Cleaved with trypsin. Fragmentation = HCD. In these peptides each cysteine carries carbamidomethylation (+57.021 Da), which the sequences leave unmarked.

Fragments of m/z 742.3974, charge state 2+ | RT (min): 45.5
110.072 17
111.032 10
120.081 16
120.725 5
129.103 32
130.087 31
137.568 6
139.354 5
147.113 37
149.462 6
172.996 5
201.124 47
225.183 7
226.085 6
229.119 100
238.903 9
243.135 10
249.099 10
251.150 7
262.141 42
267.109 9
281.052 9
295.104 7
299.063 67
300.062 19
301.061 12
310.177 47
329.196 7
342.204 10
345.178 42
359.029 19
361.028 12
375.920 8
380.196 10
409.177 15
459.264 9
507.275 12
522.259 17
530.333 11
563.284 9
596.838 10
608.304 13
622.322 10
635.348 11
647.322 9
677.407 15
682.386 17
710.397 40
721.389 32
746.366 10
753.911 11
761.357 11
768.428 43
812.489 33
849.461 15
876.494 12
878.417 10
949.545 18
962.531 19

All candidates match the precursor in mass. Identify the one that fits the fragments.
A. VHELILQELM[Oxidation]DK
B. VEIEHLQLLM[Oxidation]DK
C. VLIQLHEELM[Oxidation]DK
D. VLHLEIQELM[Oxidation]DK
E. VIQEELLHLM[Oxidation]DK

B, VEIEHLQLLM[Oxidation]DK.

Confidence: 0.99
Ions assigned:
147.113,y1
262.141,y2
409.177,y3
522.259,y4
635.348,y5
876.494,y7
507.275,y8++
229.119,b2
342.204,b3
608.304,b5
721.389,b6
849.461,b7
962.531,b8
129.103,y1-H2O
130.087,y1-NH3
345.178,y3-CH4SO
746.366,y6-NH3
812.489,y7-CH4SO
949.545,y8-CH4SO
563.284,y9-NH3++
201.124,a2
710.397,precursor-CH4SO++
243.135,internal EI
249.099,internal EH-H2O
251.150,internal HL
267.109,internal EH
380.196,internal IEH
110.072,immonium H